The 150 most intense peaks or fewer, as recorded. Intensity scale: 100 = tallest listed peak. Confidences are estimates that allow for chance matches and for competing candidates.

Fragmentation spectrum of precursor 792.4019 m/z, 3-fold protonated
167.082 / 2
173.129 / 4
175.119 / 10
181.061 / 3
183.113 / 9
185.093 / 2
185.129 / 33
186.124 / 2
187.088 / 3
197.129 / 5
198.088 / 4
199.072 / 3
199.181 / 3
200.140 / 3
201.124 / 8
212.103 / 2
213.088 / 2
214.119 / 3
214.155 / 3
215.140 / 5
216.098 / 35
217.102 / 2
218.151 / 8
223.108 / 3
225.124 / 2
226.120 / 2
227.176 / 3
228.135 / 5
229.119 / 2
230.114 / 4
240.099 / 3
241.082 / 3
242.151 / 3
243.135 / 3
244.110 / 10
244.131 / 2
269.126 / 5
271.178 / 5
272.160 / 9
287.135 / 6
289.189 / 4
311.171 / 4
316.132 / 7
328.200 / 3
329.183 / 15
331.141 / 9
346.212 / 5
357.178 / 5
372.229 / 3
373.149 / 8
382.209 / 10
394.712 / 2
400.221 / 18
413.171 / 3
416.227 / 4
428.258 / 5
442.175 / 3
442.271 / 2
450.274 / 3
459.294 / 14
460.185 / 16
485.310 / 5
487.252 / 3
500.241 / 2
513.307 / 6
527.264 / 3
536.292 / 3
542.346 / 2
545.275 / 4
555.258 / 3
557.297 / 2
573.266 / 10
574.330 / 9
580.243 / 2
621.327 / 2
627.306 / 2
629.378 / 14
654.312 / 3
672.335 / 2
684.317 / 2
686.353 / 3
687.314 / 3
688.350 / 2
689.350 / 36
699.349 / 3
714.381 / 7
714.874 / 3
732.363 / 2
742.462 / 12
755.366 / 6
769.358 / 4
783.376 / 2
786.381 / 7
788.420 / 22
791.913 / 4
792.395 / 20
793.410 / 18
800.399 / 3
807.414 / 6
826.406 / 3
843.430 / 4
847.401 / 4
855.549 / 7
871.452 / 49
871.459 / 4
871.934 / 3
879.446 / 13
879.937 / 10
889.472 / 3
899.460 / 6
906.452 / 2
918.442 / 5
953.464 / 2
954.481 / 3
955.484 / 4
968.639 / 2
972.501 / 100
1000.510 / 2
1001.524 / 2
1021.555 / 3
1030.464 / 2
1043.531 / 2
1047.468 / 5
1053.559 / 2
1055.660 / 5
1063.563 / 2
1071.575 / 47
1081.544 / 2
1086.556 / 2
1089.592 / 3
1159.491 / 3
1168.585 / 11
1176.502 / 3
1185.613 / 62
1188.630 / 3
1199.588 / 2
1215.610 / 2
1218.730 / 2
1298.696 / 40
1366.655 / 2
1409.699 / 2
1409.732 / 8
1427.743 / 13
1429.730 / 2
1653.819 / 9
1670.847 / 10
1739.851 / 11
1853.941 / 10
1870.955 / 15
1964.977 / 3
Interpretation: no reliable match
Precursor neutral mass: 2374.184 Da

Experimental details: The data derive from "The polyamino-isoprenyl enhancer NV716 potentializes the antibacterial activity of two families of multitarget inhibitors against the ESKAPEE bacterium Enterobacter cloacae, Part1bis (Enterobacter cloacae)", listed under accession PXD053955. The sample is from Enterobacter cloacae. Proteolysis: trypsin. MS/MS acquired on Q Exactive Plus. Fragment peaks have been charge-reduced to 1+ wherever their charge could be determined.